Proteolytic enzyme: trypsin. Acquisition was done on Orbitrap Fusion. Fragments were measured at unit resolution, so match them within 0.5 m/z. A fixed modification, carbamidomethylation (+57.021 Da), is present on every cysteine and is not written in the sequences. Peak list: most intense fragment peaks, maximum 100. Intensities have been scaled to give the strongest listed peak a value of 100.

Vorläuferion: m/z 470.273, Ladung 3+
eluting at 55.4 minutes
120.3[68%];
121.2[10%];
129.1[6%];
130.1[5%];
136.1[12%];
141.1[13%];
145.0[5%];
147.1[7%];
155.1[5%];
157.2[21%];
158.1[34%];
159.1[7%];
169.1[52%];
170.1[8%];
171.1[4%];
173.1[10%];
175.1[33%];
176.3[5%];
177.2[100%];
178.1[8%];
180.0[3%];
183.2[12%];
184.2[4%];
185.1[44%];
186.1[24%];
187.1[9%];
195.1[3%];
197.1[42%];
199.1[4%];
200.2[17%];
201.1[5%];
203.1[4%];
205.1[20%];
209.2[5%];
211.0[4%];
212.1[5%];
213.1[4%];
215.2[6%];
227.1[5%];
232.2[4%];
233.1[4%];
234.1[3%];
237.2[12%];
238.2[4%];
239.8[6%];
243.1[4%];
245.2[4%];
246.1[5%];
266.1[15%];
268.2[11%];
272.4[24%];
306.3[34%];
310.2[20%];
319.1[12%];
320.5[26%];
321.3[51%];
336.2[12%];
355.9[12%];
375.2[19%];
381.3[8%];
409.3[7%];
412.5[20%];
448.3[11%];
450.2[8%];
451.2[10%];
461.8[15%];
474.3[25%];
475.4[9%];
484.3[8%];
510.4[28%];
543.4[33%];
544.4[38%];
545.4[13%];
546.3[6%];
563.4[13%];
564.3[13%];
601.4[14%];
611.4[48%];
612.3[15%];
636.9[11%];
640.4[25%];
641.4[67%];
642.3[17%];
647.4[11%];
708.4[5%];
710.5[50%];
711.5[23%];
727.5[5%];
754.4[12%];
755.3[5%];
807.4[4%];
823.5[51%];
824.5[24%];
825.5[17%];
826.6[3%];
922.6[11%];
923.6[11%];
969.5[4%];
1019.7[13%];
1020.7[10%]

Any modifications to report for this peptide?
No modifications to list.

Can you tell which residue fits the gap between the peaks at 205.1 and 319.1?
The separation is 114.0, consistent with asparagine (N) at residue mass 114.0.

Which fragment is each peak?
175.1 is y1 | 375.2 is y3 | 474.3 is y4 | 611.4 is y5 | 306.3 is y5²⁺ | 710.5 is y6 | 355.9 is y6²⁺ | 823.5 is y7 | 412.5 is y7²⁺ | 922.6 is y8 | 461.8 is y8²⁺ | 1019.7 is y9 | 510.4 is y9²⁺ | 205.1 is b2 | 319.1 is b3 | 157.2 is y1-H2O | 158.1 is y1-NH3 | 177.2 is a2 | 120.3 is imm. F | 475.4 is y4 13C | 612.3 is y5 13C | 711.5 is y6 13C | 824.5 is y7 13C | 1020.7 is y9 13C

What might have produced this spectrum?
GFNAPVIVHVVTR
How sure: 99%

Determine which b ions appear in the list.
b2 and b3.